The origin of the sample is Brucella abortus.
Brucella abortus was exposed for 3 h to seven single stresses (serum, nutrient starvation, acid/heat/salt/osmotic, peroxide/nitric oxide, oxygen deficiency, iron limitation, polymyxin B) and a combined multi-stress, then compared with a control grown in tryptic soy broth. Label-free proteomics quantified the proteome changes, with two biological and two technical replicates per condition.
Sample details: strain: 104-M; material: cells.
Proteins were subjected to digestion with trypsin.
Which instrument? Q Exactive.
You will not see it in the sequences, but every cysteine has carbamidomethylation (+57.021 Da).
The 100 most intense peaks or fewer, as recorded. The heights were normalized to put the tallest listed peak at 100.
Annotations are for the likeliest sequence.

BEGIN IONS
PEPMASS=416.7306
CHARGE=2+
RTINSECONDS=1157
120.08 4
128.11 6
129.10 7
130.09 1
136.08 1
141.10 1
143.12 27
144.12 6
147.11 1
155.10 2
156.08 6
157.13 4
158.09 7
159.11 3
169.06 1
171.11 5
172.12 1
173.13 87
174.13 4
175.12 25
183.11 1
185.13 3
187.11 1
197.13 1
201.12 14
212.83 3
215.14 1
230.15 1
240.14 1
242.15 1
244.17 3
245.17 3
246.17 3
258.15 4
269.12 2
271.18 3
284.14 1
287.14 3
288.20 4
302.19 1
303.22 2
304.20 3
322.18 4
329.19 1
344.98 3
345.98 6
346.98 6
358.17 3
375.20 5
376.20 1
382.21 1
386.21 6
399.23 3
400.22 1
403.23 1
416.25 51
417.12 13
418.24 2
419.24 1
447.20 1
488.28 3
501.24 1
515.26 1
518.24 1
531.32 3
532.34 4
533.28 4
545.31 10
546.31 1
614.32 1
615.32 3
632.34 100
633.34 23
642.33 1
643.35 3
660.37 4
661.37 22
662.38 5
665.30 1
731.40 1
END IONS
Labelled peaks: 175.12 [y1 +R]; 375.20 [y3 +AE]; 488.28 [y4 +L]; 545.31 [y5 +G]; 632.34 [y6 +S]; 731.40 [y7 +V]; 201.12 [b2 +TV]; 158.09 [y1-NH3]; 287.14 [y2-NH3]; 358.17 [y3-NH3]; 614.32 [y6-H2O]; 615.32 [y6-NH3]; 183.11 [b2-H2O]; 173.13 [a2]; 143.12 [GL-CO internal]; 157.13 [LA-CO internal]; 159.11 [VS-CO internal]; 171.11 [GL internal]; 185.13 [LA internal]; 187.11 [VS internal]; 240.14 [SGL-H2O internal]; 242.15 [GLA internal]; 258.15 [SGL internal]; 144.12 [GL-CO internal 13C]; 172.12 [GL internal 13C]; 174.13 [a2 13C]; 376.20 [y3 13C]; 546.31 [y5 13C]; 633.34 [y6 13C]
Putative peptide: TVSGLAER 0.99
Monoisotopic mass: 831.4450 Da; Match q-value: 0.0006; Source protein: Palmitoyl-protein thioesterase ABHD10, mitochondrial (BruAb1_2091, Q57AE6); Position in protein: 251-258